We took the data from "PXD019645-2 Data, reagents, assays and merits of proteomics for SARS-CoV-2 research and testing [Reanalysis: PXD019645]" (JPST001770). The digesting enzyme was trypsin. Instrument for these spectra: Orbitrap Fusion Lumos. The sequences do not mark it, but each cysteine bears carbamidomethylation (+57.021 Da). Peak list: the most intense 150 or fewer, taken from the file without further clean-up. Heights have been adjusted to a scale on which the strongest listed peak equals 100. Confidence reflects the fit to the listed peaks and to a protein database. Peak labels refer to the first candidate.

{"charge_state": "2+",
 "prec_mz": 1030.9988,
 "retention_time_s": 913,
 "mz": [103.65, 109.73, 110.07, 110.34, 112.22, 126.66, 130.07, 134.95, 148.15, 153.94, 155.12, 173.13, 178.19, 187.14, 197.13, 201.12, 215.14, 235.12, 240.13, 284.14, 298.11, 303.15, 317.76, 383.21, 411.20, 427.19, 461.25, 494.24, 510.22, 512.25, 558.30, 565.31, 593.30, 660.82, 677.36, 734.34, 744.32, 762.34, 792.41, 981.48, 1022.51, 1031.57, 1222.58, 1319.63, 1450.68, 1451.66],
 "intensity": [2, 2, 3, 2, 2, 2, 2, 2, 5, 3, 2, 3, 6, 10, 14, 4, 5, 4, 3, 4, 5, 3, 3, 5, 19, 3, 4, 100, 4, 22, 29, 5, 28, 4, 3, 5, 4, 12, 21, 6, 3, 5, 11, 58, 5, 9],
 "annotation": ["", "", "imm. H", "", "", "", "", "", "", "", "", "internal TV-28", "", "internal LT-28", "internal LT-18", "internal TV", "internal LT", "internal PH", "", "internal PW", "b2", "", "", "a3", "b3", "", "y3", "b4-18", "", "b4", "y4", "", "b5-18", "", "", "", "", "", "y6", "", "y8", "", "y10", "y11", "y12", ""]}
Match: [Gln->pyro-Glu]-QWLTVMPAEETPHPWQK (confidence 99%)
Chemical formula: C96H137N23O26S | Calculated monoisotopic mass: 2059.9826 Da | Share of listed intensity explained: 79% | Order not fixed by the main ion series: Q1-W2, A8-E9, E10-T11, P12-H13, W15-K17